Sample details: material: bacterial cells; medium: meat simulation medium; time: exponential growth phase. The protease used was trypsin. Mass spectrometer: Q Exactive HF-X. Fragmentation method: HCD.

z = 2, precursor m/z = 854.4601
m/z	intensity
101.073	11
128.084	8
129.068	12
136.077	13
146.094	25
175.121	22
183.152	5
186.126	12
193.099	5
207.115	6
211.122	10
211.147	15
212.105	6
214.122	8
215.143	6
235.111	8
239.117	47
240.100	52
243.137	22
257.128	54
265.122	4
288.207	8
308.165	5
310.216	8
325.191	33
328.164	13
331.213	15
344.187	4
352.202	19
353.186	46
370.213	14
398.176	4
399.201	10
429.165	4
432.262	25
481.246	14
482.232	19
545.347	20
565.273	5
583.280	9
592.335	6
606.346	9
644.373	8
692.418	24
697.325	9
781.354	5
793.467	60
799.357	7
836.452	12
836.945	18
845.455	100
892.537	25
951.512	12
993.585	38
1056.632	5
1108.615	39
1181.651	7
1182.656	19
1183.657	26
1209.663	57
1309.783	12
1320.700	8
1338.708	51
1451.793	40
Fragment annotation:
845.455 parent-H2O^2+
793.467 y7
1209.663 y11
257.128 b2
240.100 b2-NH3
1338.708 y12
239.117 b2-H2O
353.186 b3-NH3
1451.793 y13
1108.615 y10
993.585 y9
432.262 y4
892.537 y8
692.418 y6
243.137 internal-IE
175.121 y1
545.347 y5
352.202 b3-H2O
482.232 b4-NH3
331.213 y3
481.246 b4-H2O
370.213 b3
101.073 a1
697.325 b6-H2O
583.280 b5-NH3
1320.700 y12-H2O
799.357 b7-NH3
215.143 internal-LT
344.187 internal-IET
Sequence: QQIETDTVTFLTGVR
Chance of being right: 99%
PTMs: none; Precursor mass error: +12.7 ppm; Cleavages seen: 12 of 14; Order taken from the database: G13-V14